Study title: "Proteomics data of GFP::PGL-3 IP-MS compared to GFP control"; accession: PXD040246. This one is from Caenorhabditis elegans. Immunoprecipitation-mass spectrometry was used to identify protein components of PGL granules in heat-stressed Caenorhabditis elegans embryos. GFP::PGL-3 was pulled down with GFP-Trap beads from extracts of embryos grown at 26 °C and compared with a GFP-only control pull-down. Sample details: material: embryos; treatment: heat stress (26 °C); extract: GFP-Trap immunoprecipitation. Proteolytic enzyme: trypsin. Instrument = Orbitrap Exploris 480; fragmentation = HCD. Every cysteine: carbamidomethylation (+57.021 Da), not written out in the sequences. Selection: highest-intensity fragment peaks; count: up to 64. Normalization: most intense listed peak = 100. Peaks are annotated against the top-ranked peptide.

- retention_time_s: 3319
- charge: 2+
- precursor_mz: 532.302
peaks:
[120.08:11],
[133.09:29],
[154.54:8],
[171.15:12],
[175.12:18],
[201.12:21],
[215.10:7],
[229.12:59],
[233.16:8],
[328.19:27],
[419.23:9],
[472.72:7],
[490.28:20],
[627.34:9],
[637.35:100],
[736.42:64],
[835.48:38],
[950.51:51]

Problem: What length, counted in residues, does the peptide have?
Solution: Length: 9 residues.

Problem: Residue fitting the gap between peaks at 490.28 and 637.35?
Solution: Difference 147.07, in line with phenylalanine (F) (residue mass 147.07).

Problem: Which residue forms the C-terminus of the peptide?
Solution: Arginine, i.e. R.

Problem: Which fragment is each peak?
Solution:
| m/z | ion |
|---|---|
| 637.35 | y5 |
| 736.42 | y6 |
| 229.12 | b2 |
| 950.51 | y8 |
| 835.48 | y7 |
| 328.19 | b3 |
| 201.12 | a2 |
| 490.28 | y4 |
| 175.12 | y1 |
| 120.08 | imm(F) |

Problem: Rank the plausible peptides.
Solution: IDVVFAMIR, confident, 99%